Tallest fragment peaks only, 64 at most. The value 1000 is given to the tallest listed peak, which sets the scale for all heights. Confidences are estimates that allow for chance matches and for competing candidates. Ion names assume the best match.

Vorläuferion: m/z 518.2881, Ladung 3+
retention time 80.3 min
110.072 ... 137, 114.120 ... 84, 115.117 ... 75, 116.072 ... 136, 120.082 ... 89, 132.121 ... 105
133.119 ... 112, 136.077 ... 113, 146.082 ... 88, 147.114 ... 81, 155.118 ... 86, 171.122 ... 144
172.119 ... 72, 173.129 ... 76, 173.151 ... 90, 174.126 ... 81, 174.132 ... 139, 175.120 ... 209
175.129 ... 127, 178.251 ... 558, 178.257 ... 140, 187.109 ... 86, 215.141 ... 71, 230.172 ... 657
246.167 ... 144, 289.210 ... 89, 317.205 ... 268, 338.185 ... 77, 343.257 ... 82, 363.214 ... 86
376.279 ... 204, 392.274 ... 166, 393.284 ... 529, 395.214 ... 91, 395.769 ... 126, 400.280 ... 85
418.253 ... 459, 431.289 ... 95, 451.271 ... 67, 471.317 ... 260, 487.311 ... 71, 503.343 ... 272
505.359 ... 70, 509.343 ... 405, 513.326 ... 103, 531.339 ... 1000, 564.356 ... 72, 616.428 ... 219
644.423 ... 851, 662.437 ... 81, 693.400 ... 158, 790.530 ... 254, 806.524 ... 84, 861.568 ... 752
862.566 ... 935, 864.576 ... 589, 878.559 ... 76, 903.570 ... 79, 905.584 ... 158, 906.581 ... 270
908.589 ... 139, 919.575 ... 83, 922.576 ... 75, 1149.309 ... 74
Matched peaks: y1 at 175.120, y2 at 338.185, y3 at 451.271, y4 at 564.356, y5 at 693.400, b2 at 400.280, b3 at 471.317, Imm-Y at 136.077, tag ion at 230.172
Rank 1: (+229.16)-GLAM(+15.99)NGAEIIYR
Reliability: highly likely
Alternative assignments: none close
Elemental formula: C65[13C]4H114N17[15N]O20S; Monoisotopic mass: 1551.8282 Da; Precursor error: +9.2 ppm; Share of listed intensity explained: 13%; Backbone bonds with an ion: 7 of 11; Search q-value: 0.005; From protein: Nitrilase/cyanide hydratase and apolipoprotein N-acyltransferase (Dhaf_0304, B8G0V2); Position in protein: 190-201; Organism: Desulfitobacterium hafniense; Measured neutral mass: 1551.842 Da; Residues whose order the peaks leave open: G1-L2, M4-A7

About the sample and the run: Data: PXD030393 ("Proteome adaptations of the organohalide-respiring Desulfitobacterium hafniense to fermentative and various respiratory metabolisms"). Sample species: Desulfitobacterium hafniense DCB-2. The sample: strain: DCB-2; material: cells; extract: OFF-Gel peptide fraction; fraction: 08. Digestion was done with trypsin. MS/MS on Orbitrap Fusion Lumos, fragmentation by HCD.